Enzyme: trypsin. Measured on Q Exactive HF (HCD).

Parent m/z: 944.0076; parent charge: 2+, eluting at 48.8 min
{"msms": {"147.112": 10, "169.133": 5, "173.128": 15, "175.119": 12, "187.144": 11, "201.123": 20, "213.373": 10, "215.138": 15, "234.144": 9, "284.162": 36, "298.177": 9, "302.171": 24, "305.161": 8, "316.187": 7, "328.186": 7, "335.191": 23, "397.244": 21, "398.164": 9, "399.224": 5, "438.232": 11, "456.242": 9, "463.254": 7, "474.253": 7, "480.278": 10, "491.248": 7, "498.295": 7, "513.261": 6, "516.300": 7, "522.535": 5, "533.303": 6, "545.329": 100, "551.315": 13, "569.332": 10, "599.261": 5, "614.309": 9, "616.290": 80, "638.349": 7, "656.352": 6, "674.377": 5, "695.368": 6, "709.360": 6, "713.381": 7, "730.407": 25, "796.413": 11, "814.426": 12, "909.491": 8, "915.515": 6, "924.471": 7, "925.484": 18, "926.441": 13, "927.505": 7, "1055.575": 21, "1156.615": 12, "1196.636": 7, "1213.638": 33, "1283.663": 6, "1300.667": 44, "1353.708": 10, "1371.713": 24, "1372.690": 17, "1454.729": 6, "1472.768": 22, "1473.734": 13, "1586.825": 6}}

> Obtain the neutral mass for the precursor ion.
Multiplying (m/z − 1.00728) by 2 gives a neutral mass of 1886.001 Da.

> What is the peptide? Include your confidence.
  TVTITASGTLPDGQPITSK: firm, 99%

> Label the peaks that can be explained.
y1 147.112, a2 173.128, TI-CO internal 187.144, b2 201.123, TI internal 215.138, y2 234.144, b3-H2O 284.162, TIT-H2O internal 298.177, b3 302.171, TIT internal 316.187, y3 335.191, b4-H2O 397.244, PDGQ internal 398.164, PITS internal 399.224, b5-H2O 498.295, b5 516.300, y5 545.329, b6-H2O 569.332, b7-H2O 656.352, b7 674.377, b8-H2O 713.381, y7 730.407, b9-H2O 814.426, y9-H2O 924.471, b10-H2O 927.505, y10 1055.575, y11 1156.615, y12 1213.638, y13 1300.667, y14-H2O 1353.708, y14 1371.713, y15-H2O 1454.729, y15 1472.768

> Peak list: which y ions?
y1, y2, y3, y5, y7, y10, y11, y12, y13, y14 and y15.

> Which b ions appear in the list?
b2, b3, b5 and b7.

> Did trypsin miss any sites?
Zero missed sites.

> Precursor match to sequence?
Theoretical m/z 944.0071; mass error +0.5 ppm.